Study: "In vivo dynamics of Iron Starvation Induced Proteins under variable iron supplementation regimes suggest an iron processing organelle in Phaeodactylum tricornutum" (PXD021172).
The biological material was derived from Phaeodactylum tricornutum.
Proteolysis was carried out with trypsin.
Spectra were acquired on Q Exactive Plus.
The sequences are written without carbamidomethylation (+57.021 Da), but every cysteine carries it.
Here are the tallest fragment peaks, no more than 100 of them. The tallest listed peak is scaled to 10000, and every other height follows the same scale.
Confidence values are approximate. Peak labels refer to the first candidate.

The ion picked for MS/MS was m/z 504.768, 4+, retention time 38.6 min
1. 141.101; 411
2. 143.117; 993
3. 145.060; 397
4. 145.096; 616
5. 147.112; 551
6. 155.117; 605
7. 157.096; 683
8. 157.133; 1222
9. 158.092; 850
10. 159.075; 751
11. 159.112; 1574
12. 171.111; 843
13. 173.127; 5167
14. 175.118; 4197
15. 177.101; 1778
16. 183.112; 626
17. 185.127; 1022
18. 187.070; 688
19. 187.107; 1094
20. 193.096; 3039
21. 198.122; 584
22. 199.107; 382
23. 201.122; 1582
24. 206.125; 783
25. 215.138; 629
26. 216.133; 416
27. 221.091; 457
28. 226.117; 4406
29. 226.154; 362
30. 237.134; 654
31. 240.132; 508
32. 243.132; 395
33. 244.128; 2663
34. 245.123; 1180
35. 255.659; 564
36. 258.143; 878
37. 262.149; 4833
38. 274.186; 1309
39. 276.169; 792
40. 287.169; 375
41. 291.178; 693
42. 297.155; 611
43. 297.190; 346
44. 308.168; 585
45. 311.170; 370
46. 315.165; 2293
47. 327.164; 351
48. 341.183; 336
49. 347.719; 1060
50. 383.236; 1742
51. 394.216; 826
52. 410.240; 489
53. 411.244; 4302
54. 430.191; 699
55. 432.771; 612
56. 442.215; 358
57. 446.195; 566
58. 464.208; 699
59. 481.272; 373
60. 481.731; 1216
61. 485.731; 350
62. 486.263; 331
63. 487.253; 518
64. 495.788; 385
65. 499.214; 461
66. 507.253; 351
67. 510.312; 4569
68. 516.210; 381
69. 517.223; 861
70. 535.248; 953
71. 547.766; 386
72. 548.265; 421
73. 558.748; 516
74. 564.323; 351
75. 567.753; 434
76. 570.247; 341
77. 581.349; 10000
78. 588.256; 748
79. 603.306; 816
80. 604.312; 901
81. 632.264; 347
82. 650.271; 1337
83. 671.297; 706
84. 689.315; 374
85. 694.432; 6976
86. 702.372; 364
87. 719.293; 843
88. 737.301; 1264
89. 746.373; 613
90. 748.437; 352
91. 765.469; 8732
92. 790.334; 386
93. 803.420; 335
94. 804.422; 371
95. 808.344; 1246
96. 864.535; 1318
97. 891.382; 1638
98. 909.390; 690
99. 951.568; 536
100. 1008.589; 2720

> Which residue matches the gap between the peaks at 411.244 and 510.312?
The match is valine (V): gap 99.068, residue mass 99.068.

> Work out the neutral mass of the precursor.
2015.043 Da; that is (m/z − 1.00728) times 4.

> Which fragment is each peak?
175.118 y1 +R
274.186 y2 +V
411.244 y3 +H
206.125 y3++
510.312 y4 +V
255.659 y4++
581.349 y5 +A
291.178 y5++
694.432 y6 +L
347.719 y6++
765.469 y7 +A
383.236 y7++
864.535 y8 +V
432.771 y8++
951.568 y9 +S
1008.589 y10 +G
221.091 b2 +GY
464.208 b4 +KD
535.248 b5 +A
650.271 b6 +D
737.301 b7 +S
808.344 b8 +A
909.390 b9 +T
158.092 y1-NH3
394.216 y3-NH3
564.323 y5-NH3
748.437 y7-NH3
495.788 y10-H2O++
632.264 b6-H2O
719.293 b7-H2O
790.334 b8-H2O
891.382 b9-H2O
567.753 b12-H2O++
193.096 a2
507.253 a5
143.117 internal-VA-CO
145.060 internal-GS
157.096 internal-VG
157.133 internal-AL-CO
159.075 internal-SA
159.112 internal-SV-CO
171.111 internal-VA
173.127 internal-TV-CO
183.112 internal-TV-H2O
185.127 internal-AL
187.070 internal-DA
187.107 internal-SV
201.122 internal-TV
216.133 internal-KD-CO
237.134 internal-VH
240.132 internal-TVG-H2O
244.128 internal-KD
258.143 internal-TVG
308.168 internal-AVH
315.165 internal-KDA
430.191 internal-KDAD

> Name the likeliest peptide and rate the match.
1. GYKDADSATVGSVALAVHVR: 0.99

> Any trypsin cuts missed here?
Cleavage did not occur after K3; the total is 1.